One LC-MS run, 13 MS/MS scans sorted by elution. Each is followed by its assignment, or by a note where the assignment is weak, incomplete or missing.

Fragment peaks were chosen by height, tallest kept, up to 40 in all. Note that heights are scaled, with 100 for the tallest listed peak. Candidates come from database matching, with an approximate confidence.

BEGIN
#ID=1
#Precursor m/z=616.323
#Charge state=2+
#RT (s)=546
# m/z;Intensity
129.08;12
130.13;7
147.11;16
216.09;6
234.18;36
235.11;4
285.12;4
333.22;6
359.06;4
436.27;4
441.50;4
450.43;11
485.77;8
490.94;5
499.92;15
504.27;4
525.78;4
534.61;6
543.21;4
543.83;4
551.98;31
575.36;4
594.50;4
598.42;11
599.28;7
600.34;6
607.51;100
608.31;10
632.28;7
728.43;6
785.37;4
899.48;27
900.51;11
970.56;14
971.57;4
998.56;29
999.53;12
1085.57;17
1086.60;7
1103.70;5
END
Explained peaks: [(147.11, "y1+ +K"), (234.18, "y2+ +S"), (333.22, "y3+ +V"), (504.27, "y5+ +GN"), (575.36, "y6+ +A"), (632.28, "y7+ +G"), (551.98, "y12++"), (600.34, "b6+"), (728.43, "b8+ +GA"), (785.37, "b9+ +G"), (899.48, "b10+ +N"), (450.43, "b10++"), (998.56, "b11+ +V"), (499.92, "b11++"), (1085.57, "b12+ +S"), (129.08, "y1-H2O+"), (485.77, "y10-H2O++"), (970.56, "y10-H2O+ or a11+"), (607.51, "p-H2O++"), (900.51, "b10+ M+1"), (999.53, "b11+ M+1"), (1086.60, "b12+ M+1")]
Sequence: EGGRTVGAGNVSK, probability 99%
Modifications: none
Intensity explained: 80%
Source protein: Elongation factor Tu (tuf, B8I5N8)
Location: 385-397
Observed mass: 1230.631 Da
Stretches of unproven order: G2-V6

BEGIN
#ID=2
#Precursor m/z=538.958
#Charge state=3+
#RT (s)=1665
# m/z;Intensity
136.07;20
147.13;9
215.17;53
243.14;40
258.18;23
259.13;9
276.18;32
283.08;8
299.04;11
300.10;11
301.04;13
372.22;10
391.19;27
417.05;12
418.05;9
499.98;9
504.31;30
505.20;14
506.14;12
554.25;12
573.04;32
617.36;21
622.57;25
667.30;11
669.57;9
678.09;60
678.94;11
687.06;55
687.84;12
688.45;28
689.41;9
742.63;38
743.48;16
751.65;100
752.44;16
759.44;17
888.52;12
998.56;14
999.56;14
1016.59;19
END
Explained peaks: [(147.13, "y1+ +K"), (276.18, "y2+ +E"), (391.19, "y3+ +D"), (504.31, "y4+ +L"), (617.36, "y5+ +I"), (688.45, "y6+ +A"), (759.44, "y7+ +A"), (888.52, "y8+ +E"), (1016.59, "y9+ +Q"), (573.04, "y10++ +K"), (622.57, "y11++ +V"), (687.06, "y12++ +E"), (751.65, "y13++ +E"), (243.14, "b2+ +IE"), (372.22, "b3+ +E"), (998.56, "b9+"), (258.18, "y2-H2O+"), (678.09, "y12-H2O++"), (742.63, "y13-H2O++"), (215.17, "a2+"), (499.98, "b9++ or y9-H2O++"), (689.41, "y6+ M+1")]
Sequence: IEEVKQEAAILDEK, probability 99%
Modifications: none
Intensity explained: 75%
Source protein: Flagellar Assembly Protein A N-terminal region domain-containing protein (Ccel_2021, B8I3M4)
Location: 397-410
Observed mass: 1613.852 Da
Stretches of unproven order: none

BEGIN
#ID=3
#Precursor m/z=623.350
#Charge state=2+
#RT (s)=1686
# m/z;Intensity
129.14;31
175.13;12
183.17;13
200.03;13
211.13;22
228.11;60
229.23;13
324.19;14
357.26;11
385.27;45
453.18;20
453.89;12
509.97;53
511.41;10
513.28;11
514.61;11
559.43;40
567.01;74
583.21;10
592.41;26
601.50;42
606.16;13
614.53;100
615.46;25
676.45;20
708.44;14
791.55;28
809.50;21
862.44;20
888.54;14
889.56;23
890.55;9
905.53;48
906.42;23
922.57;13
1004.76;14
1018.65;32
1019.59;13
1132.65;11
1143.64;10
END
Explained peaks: [(175.13, "y1+ +R"), (385.27, "y3+ +PL"), (513.28, "y4+ +K"), (676.45, "y5+ +Y"), (791.55, "y6+ +D"), (905.53, "y7+ +N"), (453.18, "y7++"), (1018.65, "y8+ +L"), (509.97, "y8++"), (1132.65, "y9+ +N"), (567.01, "y9++"), (228.11, "b2+ +IN"), (888.54, "y7-NH3+"), (211.13, "b2-NH3+"), (324.19, "b3-NH3+"), (200.03, "a2+"), (614.53, "p-H2O++"), (906.42, "y7+ M+1"), (1019.59, "y8+ M+1")]
Sequence: INLNDYKPLR, probability 99%
Modifications: none
Intensity explained: 62%
Source protein: Transcriptional regulator, GntR family (Ccel_0023, B8I3T4)
Location: 8-17
Observed mass: 1244.685 Da
Stretches of unproven order: P8-L9

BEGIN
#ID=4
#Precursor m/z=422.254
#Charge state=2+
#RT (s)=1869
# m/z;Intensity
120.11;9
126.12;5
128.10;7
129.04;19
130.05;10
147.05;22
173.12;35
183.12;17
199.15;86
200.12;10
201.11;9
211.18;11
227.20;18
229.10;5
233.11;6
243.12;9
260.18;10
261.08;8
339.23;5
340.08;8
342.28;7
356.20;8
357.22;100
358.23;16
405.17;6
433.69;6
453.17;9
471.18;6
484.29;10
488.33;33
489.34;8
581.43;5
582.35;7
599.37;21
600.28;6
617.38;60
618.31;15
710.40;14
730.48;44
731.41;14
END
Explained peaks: [(147.05, "y1+ +K"), (260.18, "y2+ +L"), (357.22, "y3+ +P"), (488.33, "y4+ +M"), (617.38, "y5+ +E"), (730.48, "y6+ +L"), (227.20, "b2+ +LL"), (356.20, "b3+ +E"), (129.04, "y1-H2O+"), (243.12, "y2-NH3+"), (599.37, "y5-H2O+"), (199.15, "a2+"), (358.23, "y3+ M+1"), (489.34, "y4+ M+1"), (618.31, "y5+ M+1"), (731.41, "y6+ M+1")]
Sequence: LLEMPLK, probability 98%
Modifications: none
Intensity explained: 68%
Source protein: Stage 0 sporulation protein A homolog (Ccel_2106, B8I418)
Location: 155-161
Observed mass: 842.493 Da
Stretches of unproven order: none

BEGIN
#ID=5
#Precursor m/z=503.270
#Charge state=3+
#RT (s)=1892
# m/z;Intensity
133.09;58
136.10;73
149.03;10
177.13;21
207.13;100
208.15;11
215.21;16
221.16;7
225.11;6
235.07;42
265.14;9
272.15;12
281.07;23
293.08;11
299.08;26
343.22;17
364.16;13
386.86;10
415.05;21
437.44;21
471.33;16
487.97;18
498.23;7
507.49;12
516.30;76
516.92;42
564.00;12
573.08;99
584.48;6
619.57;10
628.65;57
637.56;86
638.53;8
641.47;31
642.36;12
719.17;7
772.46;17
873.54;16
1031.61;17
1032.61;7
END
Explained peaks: -
Sequence: no reliable match
Observed mass: 1506.788 Da

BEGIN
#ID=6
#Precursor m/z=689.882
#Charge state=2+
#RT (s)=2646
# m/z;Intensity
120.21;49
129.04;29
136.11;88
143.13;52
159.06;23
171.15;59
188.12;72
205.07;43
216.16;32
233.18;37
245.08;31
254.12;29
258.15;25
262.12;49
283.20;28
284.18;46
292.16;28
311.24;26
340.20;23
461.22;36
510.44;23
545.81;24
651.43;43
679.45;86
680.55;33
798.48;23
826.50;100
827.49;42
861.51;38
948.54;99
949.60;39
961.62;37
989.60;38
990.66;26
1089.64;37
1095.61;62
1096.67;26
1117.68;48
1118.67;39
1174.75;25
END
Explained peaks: [(461.22, "y4+"), (861.51, "y8+"), (948.54, "y9+ +S"), (1095.61, "y10+ +F"), (171.15, "b2+ +GI"), (284.18, "b3+ +L"), (129.04, "y1-H2O+"), (143.13, "a2+"), (120.21, "F immonium"), (949.60, "y9+ M+1"), (1096.67, "y10+ M+1")]
Sequence: GILFSGTIESNLK, probability 90%
Modifications: none
Intensity explained: 32%
Source protein: ABC transporter related (Ccel_1191, B8I0H3)
Location: 596-608
Observed mass: 1377.749 Da
Stretches of unproven order: G1-I2, G6-E9, S10-K13

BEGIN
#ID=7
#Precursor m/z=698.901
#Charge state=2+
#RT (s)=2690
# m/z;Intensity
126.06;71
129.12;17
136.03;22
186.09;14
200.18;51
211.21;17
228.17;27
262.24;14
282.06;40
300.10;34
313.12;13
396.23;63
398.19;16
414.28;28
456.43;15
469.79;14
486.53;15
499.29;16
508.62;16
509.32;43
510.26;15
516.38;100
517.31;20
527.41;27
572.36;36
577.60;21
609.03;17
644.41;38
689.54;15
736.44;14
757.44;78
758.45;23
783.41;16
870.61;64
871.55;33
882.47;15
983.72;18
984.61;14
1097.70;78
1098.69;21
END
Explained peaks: -
Sequence: none found
Observed mass: 1395.787 Da

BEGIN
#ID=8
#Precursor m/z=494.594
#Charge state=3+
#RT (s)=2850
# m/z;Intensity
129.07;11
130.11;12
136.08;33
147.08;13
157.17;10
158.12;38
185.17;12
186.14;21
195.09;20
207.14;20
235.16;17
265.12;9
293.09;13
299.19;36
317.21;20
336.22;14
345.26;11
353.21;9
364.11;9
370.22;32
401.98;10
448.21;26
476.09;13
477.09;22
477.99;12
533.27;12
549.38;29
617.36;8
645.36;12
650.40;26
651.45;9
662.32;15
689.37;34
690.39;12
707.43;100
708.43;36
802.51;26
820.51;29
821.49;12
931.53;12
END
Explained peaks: [(147.08, "y1+ +K"), (317.21, "y3+ +GL"), (448.21, "y4+ +M"), (549.38, "y5+ +T"), (650.40, "y6+ +T"), (707.43, "y7+ +G"), (820.51, "y8+ +L"), (186.14, "b2+ +NA"), (299.19, "b3+ +L"), (370.22, "b4+ +A"), (533.27, "b5+ +Y"), (662.32, "b6+ +E"), (129.07, "y1-H2O+"), (130.11, "y1-NH3+"), (345.26, "y7-H2O++"), (931.53, "y9-H2O+"), (353.21, "b4-NH3+"), (645.36, "b6-NH3+"), (158.12, "a2+"), (136.08, "Y immonium"), (651.45, "y6+ M+1"), (708.43, "y7+ M+1"), (821.49, "y8+ M+1")]
Sequence: NALAYELGTTMGLK, probability 99%
Modifications: none
Intensity explained: 68%
Source protein: cellulase (Ccel_1101, B8HZW0)
Location: 296-309
Observed mass: 1480.760 Da
Stretches of unproven order: N1-A2, G12-L13

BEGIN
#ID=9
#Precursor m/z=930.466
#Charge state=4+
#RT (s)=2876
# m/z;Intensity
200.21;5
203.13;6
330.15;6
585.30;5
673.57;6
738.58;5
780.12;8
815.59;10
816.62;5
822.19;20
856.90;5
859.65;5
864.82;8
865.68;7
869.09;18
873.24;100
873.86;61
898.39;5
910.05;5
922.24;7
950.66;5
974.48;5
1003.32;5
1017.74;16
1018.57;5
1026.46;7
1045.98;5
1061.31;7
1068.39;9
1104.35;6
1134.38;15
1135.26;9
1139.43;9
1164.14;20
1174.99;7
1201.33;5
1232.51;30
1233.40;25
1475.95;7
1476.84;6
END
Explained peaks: [(673.57, "y13++"), (780.12, "y15++ +NV"), (815.59, "y16++ +A"), (1003.32, "y19++ +YLV"), (1134.38, "y21++ +FD"), (1232.51, "y23++ +PV"), (822.19, "y23+++"), (585.30, "b5+"), (330.15, "y3-NH3+"), (203.13, "a2+"), (864.82, "y17++ or y24+++")]
Sequence: MVPQESQAQEQPVFDYLVANVGKKPGM(ox)PADTTVK, probability 90%
Modifications: oxidation on M27
Intensity explained: 24%
Source protein: Pyruvate:ferredoxin oxidoreductase (Ccel_0016, B8I3S7)
Location: 771-804
Observed mass: 3717.835 Da
Stretches of unproven order: M1-E5, S6-Q11, P12-V13, F14-D15, Y16-V18, N20-V21, G22-K34

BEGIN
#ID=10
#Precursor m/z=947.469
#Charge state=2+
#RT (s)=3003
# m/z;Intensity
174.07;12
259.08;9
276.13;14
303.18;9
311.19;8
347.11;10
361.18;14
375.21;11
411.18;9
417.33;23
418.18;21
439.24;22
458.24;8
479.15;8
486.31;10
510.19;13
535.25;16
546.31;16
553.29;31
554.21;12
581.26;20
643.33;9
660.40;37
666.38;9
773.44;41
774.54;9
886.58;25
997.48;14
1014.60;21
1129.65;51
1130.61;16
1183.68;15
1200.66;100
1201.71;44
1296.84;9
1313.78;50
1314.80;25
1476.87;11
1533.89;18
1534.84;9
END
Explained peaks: -
Sequence: none found
Observed mass: 1892.923 Da

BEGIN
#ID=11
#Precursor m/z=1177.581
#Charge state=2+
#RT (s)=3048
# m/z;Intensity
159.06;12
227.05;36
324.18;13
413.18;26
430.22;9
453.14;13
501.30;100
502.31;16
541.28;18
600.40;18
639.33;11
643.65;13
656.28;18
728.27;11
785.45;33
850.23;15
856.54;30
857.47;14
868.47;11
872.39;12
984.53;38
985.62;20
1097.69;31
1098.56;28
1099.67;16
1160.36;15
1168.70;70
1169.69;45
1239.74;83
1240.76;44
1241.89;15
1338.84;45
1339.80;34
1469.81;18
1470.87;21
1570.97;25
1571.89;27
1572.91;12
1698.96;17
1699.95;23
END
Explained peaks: [(501.30, "y4+"), (600.40, "y5+ +V"), (728.27, "y6+ +Q"), (785.45, "y7+ +G"), (856.54, "y8+ +A"), (984.53, "y9+ +Q"), (1097.69, "y10+ +L"), (1239.74, "y12+ +AA"), (1338.84, "y13+ +V"), (1469.81, "y14+ +M"), (1570.97, "y15+ +T"), (1698.96, "y16+ +Q"), (850.23, "y16++"), (656.28, "b5+"), (227.05, "b2-NH3+"), (324.18, "b3-NH3+"), (453.14, "b4-NH3+"), (639.33, "b5-NH3+"), (868.47, "b7-NH3+"), (159.06, "W immonium"), (502.31, "y4+ M+1"), (985.62, "y9+ M+1"), (1240.76, "y12+ M+1"), (1339.80, "y13+ M+1"), (1571.89, "y15+ M+1")]
Sequence: QDPEWQTMVAALQAGQVPTQR, probability 99%
Modifications: none
Intensity explained: 68%
Source protein: Endoglucanase F (celCCF, P37698)
Location: 615-635
Observed mass: 2353.147 Da
Stretches of unproven order: Q1-W5, P18-R21

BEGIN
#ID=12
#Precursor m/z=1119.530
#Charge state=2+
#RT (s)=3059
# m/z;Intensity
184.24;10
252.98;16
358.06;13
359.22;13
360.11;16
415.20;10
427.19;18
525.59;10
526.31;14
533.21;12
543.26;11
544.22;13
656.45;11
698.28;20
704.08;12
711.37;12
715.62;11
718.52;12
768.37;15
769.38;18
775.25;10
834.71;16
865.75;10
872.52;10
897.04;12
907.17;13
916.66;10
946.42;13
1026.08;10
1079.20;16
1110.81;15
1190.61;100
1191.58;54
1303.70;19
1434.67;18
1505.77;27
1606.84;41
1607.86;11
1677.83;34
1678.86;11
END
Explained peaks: [(360.11, "y3+ +ANR"), (946.42, "y8+"), (1190.61, "y10+ +PF"), (1303.70, "y11+ +I"), (1434.67, "y12+ +M"), (1505.77, "y13+ +A"), (1606.84, "y14+ +T"), (1677.83, "y15+ +A"), (358.06, "b3-NH3+"), (543.26, "b5-H2O+"), (544.22, "b5-NH3+"), (1110.81, "p-H2O++"), (1191.58, "y10+ M+1"), (1607.86, "y14+ M+1"), (1678.86, "y15+ M+1")]
Sequence: QM(ox)VSVATAMIPFLENDDANR, probability 90%
Modifications: oxidation on M2
Intensity explained: 55%
Source protein: DNA-directed RNA polymerase subunit beta (rpoB, B8I5N2)
Location: 636-655
Observed mass: 2237.045 Da
Stretches of unproven order: Q1-V5, P11-F12, L13-D17, A18-R20

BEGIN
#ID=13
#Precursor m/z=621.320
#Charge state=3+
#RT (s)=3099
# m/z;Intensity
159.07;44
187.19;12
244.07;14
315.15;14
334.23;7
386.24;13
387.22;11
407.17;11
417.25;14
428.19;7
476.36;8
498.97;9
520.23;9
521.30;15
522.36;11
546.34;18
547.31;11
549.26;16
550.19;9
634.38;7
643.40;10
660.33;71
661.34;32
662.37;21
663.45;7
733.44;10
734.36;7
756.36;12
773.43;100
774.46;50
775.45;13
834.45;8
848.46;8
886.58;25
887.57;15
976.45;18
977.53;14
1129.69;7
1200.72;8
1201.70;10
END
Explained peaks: -
Sequence: no reliable match
Observed mass: 1860.938 Da

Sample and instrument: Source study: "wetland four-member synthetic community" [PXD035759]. Sample conditions: organism: Ruminiclostridium cellulolyticum + Desulfovibrio vulgaris + Methanospirillum hungatei + Methanosaeta concilii; strain: H10 + Hildenborough + JF-1 + GP6; material: cells (quad-culture cell pellet); medium: modified VM medium with 10 g/L cellulose. Enzyme used for proteolysis: trypsin. MS2 spectra: HCD, acquired on LTQ Orbitrap Elite. Expect fragment mass errors of up to 0.5 m/z.